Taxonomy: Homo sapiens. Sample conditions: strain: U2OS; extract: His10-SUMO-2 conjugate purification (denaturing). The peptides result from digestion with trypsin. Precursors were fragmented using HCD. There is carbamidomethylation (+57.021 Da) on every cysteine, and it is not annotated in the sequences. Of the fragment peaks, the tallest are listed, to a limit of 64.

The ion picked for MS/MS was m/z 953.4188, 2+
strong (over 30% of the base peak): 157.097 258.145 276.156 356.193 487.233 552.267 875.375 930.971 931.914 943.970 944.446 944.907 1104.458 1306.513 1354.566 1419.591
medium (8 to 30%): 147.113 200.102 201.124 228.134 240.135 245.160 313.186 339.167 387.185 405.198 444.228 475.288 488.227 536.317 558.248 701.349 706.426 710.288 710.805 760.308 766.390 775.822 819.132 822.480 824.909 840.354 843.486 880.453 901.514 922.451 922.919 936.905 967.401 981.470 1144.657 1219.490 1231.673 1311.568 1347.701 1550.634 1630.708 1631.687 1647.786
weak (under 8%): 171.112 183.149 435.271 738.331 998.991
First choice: [+43.0058]-LAQMISDHNDADFEEK, probability 99%
Precursor error: +1.0 ppm
Order not shown by the fragments: N9-D10, A11-D12
Fragment ions: y1 (147.113), b1 (157.097), AQ internal (200.102), IS internal (201.124), b2 (228.134), y2-H2O (258.145), y2 (276.156), b3-NH3 (339.167), b3 (356.193), y3-H2O (387.185), y3 (405.198), AQMI internal (444.228), b4 (487.233), y4 (552.267), y6 (738.331), y13(2+) (775.822), y15(2+) (875.375), p-NH3(2+) (944.907), y8 (967.401), y9 (1104.458), y10 (1219.490), y11 (1306.513), b12 (1354.566), y12 (1419.591), y13 (1550.634)